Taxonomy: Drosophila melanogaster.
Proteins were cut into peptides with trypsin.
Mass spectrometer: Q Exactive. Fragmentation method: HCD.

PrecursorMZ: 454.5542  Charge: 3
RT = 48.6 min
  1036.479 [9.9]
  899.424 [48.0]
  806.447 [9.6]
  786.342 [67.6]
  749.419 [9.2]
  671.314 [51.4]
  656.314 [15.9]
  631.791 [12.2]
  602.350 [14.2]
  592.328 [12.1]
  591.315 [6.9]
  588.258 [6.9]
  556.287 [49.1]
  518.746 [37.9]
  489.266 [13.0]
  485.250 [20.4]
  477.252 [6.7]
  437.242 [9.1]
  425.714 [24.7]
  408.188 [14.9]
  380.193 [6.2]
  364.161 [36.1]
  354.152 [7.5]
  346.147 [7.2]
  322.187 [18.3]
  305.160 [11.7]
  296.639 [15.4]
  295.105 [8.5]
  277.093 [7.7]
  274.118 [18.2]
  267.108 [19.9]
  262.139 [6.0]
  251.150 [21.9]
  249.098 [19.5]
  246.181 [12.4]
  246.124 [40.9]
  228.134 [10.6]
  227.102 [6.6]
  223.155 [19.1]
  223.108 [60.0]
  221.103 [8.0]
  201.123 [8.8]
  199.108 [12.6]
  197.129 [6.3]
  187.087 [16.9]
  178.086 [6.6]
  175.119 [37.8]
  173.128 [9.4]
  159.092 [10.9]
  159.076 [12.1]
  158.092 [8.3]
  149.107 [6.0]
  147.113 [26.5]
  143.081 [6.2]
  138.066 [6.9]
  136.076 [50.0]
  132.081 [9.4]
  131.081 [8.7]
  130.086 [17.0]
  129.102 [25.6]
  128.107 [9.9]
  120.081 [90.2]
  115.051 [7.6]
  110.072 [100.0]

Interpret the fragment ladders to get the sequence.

The precursor at m/z 454.5542, charge 3+, has a neutral mass of 1360.641 Da.

From the C-terminus, the y series, with water plus one proton (19.018) as its origin:
y1 175.119: +156.101 = R
y2 322.187: +147.068 = F
y3 485.250: +163.063 = Y
y4 556.287: +71.037 = A
y5 671.314: +115.027 = D
y6 786.342: +115.028 = tentatively D
y7 899.424: +113.082 = L/I
y8 1036.479: +137.055 = H
Remaining mass between the last y ion and MH+: 325.17 = a gap, not read here

Together the steps give <325.17>HL<115.028>DAYFR, with each open stretch written as its mass. L is written for L/I.

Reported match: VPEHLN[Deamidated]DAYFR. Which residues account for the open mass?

325.17 = VPE (calculated 325.164)
115.028 = N[Deamidated] (calculated 115.027)
The peptide's calculated mass is 1360.641 Da.

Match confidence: 99%
Fragment annotation:
110.072 → H immonium
120.081 → F immonium
136.076 → Y immonium
158.092 → y1-NH3
175.119 → y1
197.129 → b2
199.108 → internal-PE-CO
223.155 → internal-HL-CO
227.102 → internal-PE
249.098 → internal-EH-H2O
251.150 → internal-HL
267.108 → internal-EH
305.160 → y2-NH3
322.187 → y2
364.161 → internal-PEH
380.193 → internal-EHL
485.250 → y3
518.746 → y8^2
556.287 → y4
631.791 → y10^2
671.314 → y5
786.342 → y6
899.424 → y7
1036.479 → y8